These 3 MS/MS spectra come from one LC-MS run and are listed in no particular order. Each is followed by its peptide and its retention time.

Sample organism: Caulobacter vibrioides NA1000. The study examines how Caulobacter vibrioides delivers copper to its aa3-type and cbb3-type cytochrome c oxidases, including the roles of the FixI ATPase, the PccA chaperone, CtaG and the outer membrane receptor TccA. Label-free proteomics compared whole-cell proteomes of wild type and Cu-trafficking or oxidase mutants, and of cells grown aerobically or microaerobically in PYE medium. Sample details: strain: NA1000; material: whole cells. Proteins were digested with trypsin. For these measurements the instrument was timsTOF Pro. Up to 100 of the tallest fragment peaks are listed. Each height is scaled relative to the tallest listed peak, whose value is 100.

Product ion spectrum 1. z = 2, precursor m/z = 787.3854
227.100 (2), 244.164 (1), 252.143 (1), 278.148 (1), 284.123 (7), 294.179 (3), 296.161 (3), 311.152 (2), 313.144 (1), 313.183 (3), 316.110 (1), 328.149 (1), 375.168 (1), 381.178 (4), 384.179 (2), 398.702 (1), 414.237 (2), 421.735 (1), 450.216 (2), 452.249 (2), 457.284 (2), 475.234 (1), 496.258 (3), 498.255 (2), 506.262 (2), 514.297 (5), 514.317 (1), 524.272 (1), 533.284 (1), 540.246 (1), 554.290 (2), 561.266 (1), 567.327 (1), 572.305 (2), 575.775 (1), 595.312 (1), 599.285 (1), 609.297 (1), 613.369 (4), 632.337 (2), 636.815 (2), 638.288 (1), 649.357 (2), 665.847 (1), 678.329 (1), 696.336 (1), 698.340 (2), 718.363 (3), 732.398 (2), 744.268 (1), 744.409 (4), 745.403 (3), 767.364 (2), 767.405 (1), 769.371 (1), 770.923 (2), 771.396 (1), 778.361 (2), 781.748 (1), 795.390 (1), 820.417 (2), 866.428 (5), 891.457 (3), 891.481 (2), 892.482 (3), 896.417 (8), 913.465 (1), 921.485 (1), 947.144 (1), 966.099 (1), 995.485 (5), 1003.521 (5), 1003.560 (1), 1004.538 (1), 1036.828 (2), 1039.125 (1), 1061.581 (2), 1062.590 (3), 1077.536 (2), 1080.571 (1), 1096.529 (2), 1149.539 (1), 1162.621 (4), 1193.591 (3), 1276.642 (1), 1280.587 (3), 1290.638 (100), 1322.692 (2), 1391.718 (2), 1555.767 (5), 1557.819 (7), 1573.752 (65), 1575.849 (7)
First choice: PGEPPTVEAAEAMFK
Assignment confidence: 99%
Could also be: none close
Fragment assignments:
ion	m/z
y2	294.179
y4	496.258
y6	696.336
y7	767.364
y8	896.417
y9	995.485
y9²⁺	498.255
y10	1096.529
y11	1193.591
y12	1290.638
b3	284.123
b4	381.178
b12	1149.539
b13	1280.587
y6-H2O	678.329
y12-H2O²⁺	636.815
b6-H2O	561.266
p-H2O²⁺	778.361
p	1573.752
int EP	227.100
int PPT-H2O	278.148
int PPT	296.161
int PPTVE	524.272
int PPTVEA	595.312
Recorded at 39.9 min

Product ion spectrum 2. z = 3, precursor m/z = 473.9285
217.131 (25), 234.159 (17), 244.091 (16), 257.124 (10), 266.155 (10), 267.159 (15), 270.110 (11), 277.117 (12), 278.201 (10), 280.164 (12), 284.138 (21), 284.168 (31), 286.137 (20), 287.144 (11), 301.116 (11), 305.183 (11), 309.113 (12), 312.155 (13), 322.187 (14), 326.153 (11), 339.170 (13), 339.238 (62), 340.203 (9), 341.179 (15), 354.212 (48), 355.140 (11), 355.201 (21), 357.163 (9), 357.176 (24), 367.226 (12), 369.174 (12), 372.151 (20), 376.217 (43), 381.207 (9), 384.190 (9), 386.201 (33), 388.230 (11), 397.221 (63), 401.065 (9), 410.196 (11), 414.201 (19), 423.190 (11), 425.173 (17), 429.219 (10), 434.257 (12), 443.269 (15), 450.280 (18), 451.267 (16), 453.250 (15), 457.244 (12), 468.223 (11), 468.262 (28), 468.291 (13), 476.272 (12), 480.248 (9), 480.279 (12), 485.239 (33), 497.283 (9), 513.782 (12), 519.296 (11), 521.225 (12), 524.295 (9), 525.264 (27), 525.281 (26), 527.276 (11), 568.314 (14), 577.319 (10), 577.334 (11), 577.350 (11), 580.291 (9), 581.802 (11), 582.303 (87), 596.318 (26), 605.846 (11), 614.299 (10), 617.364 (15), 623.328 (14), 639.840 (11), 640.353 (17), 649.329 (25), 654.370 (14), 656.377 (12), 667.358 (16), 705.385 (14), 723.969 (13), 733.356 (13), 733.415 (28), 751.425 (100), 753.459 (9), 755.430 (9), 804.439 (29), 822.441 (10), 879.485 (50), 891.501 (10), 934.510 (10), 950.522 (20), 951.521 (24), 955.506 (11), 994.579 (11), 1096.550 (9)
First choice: AIGDIAGAPWLAHK
Assignment confidence: 99%
Could also be: none close
Fragment assignments:
ion	m/z
y2	284.168
y4	468.291
y5	654.370
y6	751.425
y6²⁺	376.217
y8	879.485
y9	950.522
b4	357.176
y4-H2O	450.280
y4-NH3	451.267
b4-H2O	339.170
Recorded at 37.4 min

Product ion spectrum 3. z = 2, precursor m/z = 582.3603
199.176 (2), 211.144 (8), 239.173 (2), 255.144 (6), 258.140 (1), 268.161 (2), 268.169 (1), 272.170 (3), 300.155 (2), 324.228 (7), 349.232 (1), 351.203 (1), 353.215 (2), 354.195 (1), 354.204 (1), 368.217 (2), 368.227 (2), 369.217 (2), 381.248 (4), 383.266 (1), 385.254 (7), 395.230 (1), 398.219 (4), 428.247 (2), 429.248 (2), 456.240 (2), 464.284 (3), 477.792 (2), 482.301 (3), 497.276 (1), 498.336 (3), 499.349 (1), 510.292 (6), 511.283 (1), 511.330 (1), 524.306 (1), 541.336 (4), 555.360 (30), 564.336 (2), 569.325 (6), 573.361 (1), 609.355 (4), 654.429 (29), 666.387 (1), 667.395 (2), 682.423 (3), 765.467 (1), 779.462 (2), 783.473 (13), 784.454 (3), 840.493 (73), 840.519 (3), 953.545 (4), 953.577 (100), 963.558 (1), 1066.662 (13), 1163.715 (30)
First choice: PILGEVGILPR
Assignment confidence: 99%
Could also be: none close
Fragment assignments:
ion	m/z
y2	272.170
y3	385.254
y4	498.336
y5	555.360
y6	654.429
y7	783.473
y8	840.493
y9	953.577
y10	1066.662
b2	211.144
b3	324.228
b4	381.248
b5	510.292
b6	609.355
b7	666.387
b8	779.462
y2-NH3	255.144
y3-NH3	368.227
y7-H2O	765.467
p-H2O²⁺	573.361
p	1163.715
int LGE	300.155
int VGIL	383.266
Recorded at 40.4 min